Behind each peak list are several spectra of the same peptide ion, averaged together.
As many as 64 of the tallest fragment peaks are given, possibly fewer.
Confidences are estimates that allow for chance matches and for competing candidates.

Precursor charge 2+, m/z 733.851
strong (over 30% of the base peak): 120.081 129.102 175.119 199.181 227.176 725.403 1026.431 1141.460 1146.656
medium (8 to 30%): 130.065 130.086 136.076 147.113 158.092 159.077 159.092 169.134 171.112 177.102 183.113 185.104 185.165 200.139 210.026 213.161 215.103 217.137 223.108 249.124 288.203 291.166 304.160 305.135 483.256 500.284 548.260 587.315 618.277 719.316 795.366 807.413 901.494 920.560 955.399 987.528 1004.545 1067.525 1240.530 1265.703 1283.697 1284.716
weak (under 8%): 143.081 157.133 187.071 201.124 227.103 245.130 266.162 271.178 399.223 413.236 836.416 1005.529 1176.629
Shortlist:
- LLVDAC[Carbamidomethyl]Y[Nitro]SPVER - 99%
Mods: carbamidomethylation on C6 and nitration on Y7; Elemental formula: C62H99N17O22S; Monoisotopic mass: 1465.6871 Da; Backbone bonds with an ion: 9 of 11; Residues the ladder does not order: P9-V10
Annotated peaks: {"a2": 199.181, "b2": 227.176, "y1": 175.119, "y9": 1141.460, "y8": 1026.431, "immonium Y": 136.076, "y4": 500.284, "y5": 587.315, "y7": 955.399, "y10": 1240.530, "internal-LV-CO": 185.165, "y6": 795.366, "y1-NH3": 158.092, "internal-LV": 213.161, "internal-DA-CO": 159.077, "internal-VD": 215.103, "y2": 304.160, "y4-NH3": 483.256, "internal-DA": 187.071, "internal-LVDA": 399.223}

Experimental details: The sample is from Escherichia coli. The technique used to fragment the peptides was HCD.